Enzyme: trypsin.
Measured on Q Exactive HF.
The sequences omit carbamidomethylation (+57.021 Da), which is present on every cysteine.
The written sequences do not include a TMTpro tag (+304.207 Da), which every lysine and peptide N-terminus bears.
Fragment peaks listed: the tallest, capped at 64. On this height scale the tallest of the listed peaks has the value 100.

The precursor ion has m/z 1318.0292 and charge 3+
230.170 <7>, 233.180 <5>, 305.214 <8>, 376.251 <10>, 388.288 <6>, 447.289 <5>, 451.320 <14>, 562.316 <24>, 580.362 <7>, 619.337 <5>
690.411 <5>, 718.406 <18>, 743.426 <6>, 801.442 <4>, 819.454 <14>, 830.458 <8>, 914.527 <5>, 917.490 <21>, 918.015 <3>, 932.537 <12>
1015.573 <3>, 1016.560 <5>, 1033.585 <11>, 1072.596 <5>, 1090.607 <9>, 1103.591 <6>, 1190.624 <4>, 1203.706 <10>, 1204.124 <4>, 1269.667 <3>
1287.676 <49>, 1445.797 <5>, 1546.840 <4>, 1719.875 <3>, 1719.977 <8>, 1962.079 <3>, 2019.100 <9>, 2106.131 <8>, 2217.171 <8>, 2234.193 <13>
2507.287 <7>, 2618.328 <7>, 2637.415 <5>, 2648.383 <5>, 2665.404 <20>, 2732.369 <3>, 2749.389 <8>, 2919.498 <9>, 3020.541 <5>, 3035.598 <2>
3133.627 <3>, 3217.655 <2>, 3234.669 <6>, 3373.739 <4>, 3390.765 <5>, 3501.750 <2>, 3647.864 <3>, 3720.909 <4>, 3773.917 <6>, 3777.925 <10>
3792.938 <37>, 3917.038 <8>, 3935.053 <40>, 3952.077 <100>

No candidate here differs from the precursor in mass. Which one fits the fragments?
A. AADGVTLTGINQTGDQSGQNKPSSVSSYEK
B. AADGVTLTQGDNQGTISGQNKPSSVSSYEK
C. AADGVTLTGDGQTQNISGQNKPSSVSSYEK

Chosen: A (AADGVTLTGINQTGDQSGQNKPSSVSSYEK).

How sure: high, 99%
Fragment assignments:
305.21  cleaved tag
376.25  b(1)
447.29  b(2)
451.32  y(1)
562.32  b(3)
580.36  y(2)
619.34  b(4)
690.41  a(5)
718.41  b(5)
743.43  y(3)
801.44  b(6)-H2O
819.45  b(6)
830.46  y(4)
914.53  b(7)-H2O
917.49  y(5)
932.54  b(7)
1015.57  b(8)-H2O
1016.56  y(6)
1033.59  b(8)
1072.60  b(9)-H2O
1090.61  b(9)
1103.59  y(7)
1190.62  y(8)
1269.67  y(9)-H2O
1287.68  y(9)
1445.80  b(12)
1546.84  b(13)
1719.98  y(10)
1962.08  y(12)
2019.10  y(13)
2106.13  y(14)
2217.17  y(15)-NH3
2234.19  y(15)
2507.29  y(18)
2618.33  y(19)-NH3
2637.42  a(21)
2648.38  b(21)-NH3
2665.40  b(21)
2732.37  y(20)-NH3
2749.39  y(20)
2919.50  y(22)
3020.54  y(23)
3035.60  b(25)
3133.63  y(24)
3217.66  y(25)-NH3
3234.67  y(25)
3373.74  y(27)-NH3
3390.77  y(27)
3501.75  b(29)
3952.08  precursor